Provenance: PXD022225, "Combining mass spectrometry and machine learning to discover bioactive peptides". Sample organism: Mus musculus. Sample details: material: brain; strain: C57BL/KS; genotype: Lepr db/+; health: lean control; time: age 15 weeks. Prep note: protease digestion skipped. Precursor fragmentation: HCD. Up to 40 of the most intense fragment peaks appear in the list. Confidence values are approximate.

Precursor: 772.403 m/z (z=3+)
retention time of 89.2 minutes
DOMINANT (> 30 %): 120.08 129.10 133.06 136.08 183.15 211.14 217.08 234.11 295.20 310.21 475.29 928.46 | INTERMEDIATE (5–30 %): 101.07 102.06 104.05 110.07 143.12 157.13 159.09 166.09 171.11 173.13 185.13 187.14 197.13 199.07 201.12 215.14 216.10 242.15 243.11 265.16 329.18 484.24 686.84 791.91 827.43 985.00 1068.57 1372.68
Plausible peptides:
  ALGFNFGRGHDLSPLASDILTN: 0.90
PTMs: none
Elemental formula: C103H159N29O32
Monoisotopic mass: 2314.1706 Da
Order not shown by the fragments: A1-L2, F4-S13, P14-L15, S17-D18
Fragment ions: 110.07 is H immonium | 120.08 is F immonium | 133.06 is y1 | 143.12 is int(LG-CO) | 157.13 is a2 | 171.11 is int(LG) | 173.13 is int(LS-CO) | 183.15 is int(PL-CO) | 185.13 is b2 | 187.14 is int(LT-CO) | 197.13 is int(LT-H2O) | 201.12 is int(LS) | 211.14 is int(PL) | 215.14 is int(LT) | 216.10 is y2-H2O | 217.08 is y2-NH3 | 234.11 is y2 | 242.15 is b3 | 329.18 is y3-H2O | 484.24 is int(PLASD) | 686.84 is b13(2+) | 791.91 is b15(2+) | 827.43 is b16(2+) | 928.46 is b18(2+) | 985.00 is b19(2+) | 1372.68 is b13